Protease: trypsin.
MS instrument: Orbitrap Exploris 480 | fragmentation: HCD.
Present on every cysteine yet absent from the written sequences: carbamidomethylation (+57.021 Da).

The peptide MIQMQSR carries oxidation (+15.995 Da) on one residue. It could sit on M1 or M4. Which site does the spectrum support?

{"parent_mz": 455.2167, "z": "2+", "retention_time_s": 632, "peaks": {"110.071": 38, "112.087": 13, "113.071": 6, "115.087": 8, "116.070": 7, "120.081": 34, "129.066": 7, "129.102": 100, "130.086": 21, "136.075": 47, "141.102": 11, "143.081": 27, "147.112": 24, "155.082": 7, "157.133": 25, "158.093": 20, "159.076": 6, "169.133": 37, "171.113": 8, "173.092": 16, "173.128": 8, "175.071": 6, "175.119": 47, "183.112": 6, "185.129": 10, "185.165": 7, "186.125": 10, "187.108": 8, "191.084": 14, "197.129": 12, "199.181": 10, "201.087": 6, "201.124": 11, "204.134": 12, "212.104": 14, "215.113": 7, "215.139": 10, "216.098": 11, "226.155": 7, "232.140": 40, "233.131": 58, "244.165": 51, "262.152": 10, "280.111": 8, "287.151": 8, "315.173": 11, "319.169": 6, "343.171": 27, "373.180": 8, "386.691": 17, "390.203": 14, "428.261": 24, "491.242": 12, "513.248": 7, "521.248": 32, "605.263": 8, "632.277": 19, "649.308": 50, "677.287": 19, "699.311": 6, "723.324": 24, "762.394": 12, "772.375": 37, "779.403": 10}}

The answer is M1, corresponding to M[Oxidation]IQMQSR. M1 accounts for y4 at 521.248, y5 at 649.308 and y6 at 762.394, which M4 cannot do.

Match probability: 0.99
Labelled peaks:
imm. R-NH3 112.087
y1-NH3 158.093
y1 175.119
b2-CH4SO 197.129
a2 233.131
y2 262.152
y3-NH3 373.180
y3 390.203
y4 521.248
y5-NH3 632.277
y5 649.308
y6 762.394